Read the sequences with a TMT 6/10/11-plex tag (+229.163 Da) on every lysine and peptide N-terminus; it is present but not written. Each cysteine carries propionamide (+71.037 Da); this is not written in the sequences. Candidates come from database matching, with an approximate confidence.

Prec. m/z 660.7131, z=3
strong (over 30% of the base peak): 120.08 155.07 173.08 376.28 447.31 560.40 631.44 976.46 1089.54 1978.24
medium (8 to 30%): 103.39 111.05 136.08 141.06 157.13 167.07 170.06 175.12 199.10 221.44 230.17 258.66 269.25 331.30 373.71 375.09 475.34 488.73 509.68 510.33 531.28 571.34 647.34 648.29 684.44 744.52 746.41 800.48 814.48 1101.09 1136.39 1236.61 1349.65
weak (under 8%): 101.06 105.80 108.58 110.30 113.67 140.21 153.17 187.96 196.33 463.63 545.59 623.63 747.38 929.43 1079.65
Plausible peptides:
1) TAMNVN[Deamidated]DLFLAIAK - 0.95
PTMs: deamidation on N6
Monoisotopic mass: 1979.1167 Da
Precursor error: +0.4 ppm
Matched intensity: 43%
Bonds covered: 9 of 13
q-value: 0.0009
From protein: Ras-related protein Rab-5B (Rab5b, P61021)
Species: Mus musculus
Precursor neutral mass: 1979.117 Da
Ion assignments:
F immonium 120.08
tag ion 230.17
y1 376.28
y2 447.31
y3 560.40
y4 631.44
b4 647.34
y5 744.52
b5 746.41
b7 976.46
b8 1089.54
b9 1236.61

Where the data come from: The analysed material came from Mus musculus. The sample: material: brain myelin; mixed conditions: wild type and FA2H knockout at 6, 13 and 17 months. enzyme=trypsin. Instrument | LTQ Orbitrap Velos. Note that fragments of known charge are reported as if singly charged.